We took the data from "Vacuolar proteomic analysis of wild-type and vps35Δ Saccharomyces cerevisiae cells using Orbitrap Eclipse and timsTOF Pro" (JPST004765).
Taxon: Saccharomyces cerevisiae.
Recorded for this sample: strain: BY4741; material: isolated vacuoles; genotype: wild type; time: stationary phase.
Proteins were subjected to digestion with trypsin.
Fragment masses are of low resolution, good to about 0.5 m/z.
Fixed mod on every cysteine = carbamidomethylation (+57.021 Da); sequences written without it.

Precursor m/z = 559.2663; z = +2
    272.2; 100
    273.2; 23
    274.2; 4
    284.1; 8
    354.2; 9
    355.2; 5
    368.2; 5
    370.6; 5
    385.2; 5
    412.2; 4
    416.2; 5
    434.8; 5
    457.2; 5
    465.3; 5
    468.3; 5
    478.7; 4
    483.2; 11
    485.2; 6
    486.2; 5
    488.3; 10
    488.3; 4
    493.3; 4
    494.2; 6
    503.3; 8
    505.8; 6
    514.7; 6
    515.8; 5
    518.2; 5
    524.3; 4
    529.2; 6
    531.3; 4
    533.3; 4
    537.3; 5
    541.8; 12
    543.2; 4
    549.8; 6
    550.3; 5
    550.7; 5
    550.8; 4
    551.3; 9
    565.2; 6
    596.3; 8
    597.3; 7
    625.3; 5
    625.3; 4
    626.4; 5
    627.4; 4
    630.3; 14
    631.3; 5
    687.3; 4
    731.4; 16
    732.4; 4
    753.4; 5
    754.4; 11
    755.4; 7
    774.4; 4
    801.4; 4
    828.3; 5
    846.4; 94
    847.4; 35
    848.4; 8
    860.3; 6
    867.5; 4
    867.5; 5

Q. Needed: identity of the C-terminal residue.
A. Arginine (R)

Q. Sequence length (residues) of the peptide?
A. Number of residues: 9.

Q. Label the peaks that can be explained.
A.
ion	m/z
y2	272.2
y4	488.3
b4	493.3
y5	625.3
b5	630.3
b5 isotope	631.3
b6	731.4
b6 isotope	732.4
y6	754.4
y6 isotope	755.4
b7	846.4
b7 isotope	847.4
y7	867.5

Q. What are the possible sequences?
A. SYIEHTDPR
Certainty: 0.99

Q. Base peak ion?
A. It is y2 at m/z 272.2: the last 2 residues (PR), charge 1+.

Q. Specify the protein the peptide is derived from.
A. Serine/threonine-protein kinase TOR1 (TOR1, P35169), residues 591 to 599.

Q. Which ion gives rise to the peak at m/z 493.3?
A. The signal at m/z 493.3 is annotated b4: the first 4 residues (SYIE), charge 1+.